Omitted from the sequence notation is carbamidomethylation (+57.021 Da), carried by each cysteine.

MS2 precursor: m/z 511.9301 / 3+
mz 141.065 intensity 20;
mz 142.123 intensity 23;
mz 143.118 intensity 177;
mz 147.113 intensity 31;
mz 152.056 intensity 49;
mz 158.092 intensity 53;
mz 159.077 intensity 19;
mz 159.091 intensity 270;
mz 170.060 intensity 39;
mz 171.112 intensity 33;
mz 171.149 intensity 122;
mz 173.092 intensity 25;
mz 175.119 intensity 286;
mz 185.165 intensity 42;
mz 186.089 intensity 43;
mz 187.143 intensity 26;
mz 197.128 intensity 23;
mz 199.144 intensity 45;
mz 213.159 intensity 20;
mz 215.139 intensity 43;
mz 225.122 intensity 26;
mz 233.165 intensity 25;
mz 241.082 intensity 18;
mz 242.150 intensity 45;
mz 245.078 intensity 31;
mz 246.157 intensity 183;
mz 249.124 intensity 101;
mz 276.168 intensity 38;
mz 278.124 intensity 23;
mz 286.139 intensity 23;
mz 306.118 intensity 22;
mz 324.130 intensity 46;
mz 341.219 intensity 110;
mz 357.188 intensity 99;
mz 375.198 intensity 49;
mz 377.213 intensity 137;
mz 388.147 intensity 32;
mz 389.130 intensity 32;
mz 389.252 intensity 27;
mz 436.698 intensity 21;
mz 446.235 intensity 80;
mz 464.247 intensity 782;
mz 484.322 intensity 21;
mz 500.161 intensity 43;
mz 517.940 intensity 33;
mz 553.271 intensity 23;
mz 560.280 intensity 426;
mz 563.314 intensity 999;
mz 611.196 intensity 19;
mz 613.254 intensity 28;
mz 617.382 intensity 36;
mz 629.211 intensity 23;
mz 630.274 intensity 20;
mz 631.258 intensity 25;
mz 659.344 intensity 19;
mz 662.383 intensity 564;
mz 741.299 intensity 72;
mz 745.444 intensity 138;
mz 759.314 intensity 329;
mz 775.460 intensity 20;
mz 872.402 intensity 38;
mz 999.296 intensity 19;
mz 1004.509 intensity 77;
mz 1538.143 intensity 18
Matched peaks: 158.092: y1-NH3 | 171.149: VV-CO internal | 175.119: y1 | 185.165: IV-CO internal | 186.089: QG internal | 199.144: VV internal | 213.159: IV internal | 225.122: b2-NH3 | 242.150: b2 | 245.078: DE internal | 276.168: y2 | 377.213: y3 | 388.147: QGSD internal | 389.130: GSDE internal | 446.235: y4-H2O | 464.247: y4 | 563.314: y5 | 613.254: b6-NH3 | 630.274: b6 | 662.383: y6 | 741.299: b7-H2O | 759.314: b7 | 775.460: y7 | 872.402: b8
Candidate: IQGSDEEIVVSTTR (prob. 0.99)
Elemental formula: C63H108N18O26; Calculated mass: 1532.7682 Da; Error: +0.2 ppm; Cleavages seen: 9 of 13; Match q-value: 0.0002; Protein: Valine--tRNA ligase (glp-4, Q9U1Q4); Protein positions: 305-318; Residues the ladder does not order: I1-Q2, G3-E6

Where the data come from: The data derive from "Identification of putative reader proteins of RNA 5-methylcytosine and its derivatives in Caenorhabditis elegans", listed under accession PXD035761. Sample from Caenorhabditis elegans. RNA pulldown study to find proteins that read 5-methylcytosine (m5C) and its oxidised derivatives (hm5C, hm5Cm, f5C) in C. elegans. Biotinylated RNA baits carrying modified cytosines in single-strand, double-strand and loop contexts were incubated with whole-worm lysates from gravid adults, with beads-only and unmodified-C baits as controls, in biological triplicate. Recorded for this sample: material: whole worm lysate, RNA bait pulldown; time: gravid adult; medium: NGM plates with E. coli HB101. Proteins were proteolysed with trypsin. The spectra were recorded on Q Exactive. Charge deconvolution was applied to those fragments whose charge was readable.